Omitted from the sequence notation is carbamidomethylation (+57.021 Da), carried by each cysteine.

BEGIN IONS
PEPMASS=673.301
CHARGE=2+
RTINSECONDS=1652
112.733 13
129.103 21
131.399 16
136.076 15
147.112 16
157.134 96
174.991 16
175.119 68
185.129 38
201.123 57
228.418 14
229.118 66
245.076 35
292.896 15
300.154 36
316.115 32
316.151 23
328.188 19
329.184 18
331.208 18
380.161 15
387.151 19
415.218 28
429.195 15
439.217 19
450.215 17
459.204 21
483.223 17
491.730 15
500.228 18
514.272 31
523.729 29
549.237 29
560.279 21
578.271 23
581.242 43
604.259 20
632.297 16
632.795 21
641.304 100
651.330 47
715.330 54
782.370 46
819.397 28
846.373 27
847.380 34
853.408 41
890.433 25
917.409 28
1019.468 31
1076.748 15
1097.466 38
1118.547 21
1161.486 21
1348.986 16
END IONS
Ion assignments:
175.119 y1
450.215 y3
578.271 y4
715.330 y5
846.373 y6
917.409 y7
459.204 y7(2+)
523.729 y8(2+)
1161.486 y9
581.242 y9(2+)
185.129 b2
300.154 b3
429.195 b4
500.228 b5
514.272 y4-CH4SO
651.330 y5-CH4SO
782.370 y6-CH4SO
853.408 y7-CH4SO
491.730 y8-CH4SO(2+)
157.134 a2
641.304 precursor-CH4SO(2+)
316.115 int DEA
Best match: ALDEAMHQM[+15.9949]QR
Estimated confidence: 99%
Modifications: oxidation on M9 | Calculated monoisotopic mass: 1344.5915 Da | Intensity explained: 52% | Bonds covered: 8 of 10 | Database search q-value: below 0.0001 | Source protein: Bifunctional cytochrome P450/NADPH--P450 reductase (BATR1942_01195, A0ABN3Z921) | Organism: Bacillus atrophaeus | Observed mass: 1344.587 Da
Probably co-isolated: DIVEASKEGNER, 2+, precursor 673.83. Ions: b2 229.118, b3 328.188, y7 819.397, y8 890.433, y10 1118.547

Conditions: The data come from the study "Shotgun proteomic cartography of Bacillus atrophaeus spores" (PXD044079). The specimen is from Bacillus atrophaeus ATCC 9372. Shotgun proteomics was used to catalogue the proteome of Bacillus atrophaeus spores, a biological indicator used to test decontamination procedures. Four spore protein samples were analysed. Sample conditions: strain: ATCC 9372; material: spores; extract: SDS-PAGE single band, trypsin digest. Protein digestion was performed with trypsin. Acquisition was done on Q Exactive HF.